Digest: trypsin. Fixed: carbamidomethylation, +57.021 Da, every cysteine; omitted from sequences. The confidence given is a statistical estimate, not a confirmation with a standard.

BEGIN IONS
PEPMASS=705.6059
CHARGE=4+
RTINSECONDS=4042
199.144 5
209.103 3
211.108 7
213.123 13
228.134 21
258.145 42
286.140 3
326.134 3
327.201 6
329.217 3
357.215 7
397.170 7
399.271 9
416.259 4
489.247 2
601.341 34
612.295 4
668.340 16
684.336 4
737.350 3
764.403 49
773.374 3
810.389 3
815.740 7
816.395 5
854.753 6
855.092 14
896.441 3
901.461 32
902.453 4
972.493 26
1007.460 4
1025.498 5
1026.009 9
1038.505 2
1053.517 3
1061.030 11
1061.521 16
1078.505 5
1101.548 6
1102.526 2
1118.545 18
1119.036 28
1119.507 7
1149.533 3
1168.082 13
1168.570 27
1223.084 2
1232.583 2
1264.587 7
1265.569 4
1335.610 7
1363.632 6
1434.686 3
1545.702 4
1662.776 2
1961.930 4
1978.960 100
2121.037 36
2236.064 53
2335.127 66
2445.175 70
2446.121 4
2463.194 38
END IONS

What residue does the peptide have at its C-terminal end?
Arginine, i.e. R.

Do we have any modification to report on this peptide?
No reportable modification.

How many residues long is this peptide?
25 residues in total.

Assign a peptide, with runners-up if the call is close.
  SAVVQVDAAPFRQWYEAHYGQALGR	confident, 99%

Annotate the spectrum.
416.259 is y4, 601.341 is y6, 764.403 is y7, 901.461 is y8, 972.493 is y9, 1101.548 is y10, 1264.587 is y11, 1978.960 is y16, 1025.498 is y17^2+, 2121.037 is y18, 1061.030 is y18^2+, 2236.064 is y19, 1118.545 is y19^2+, 2335.127 is y20, 1168.082 is y20^2+, 2463.194 is y21, 854.753 is y22^3+, 258.145 is b3, 357.215 is b4, 1961.930 is y16-NH3, 2445.175 is y21-H2O, 2446.121 is y21-NH3, 1223.084 is y21-H2O^2+, 329.217 is a4, 199.144 is internal VV, 209.103 is internal AH, 228.134 is internal VQ, 286.140 is internal VDA, 327.201 is internal VVQ, 855.092 is y22^3+ isotope

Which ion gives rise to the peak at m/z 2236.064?
It is y19 at m/z 2236.064: the last 19 residues (DAAPFRQWYEAHYGQALGR), charge 1+.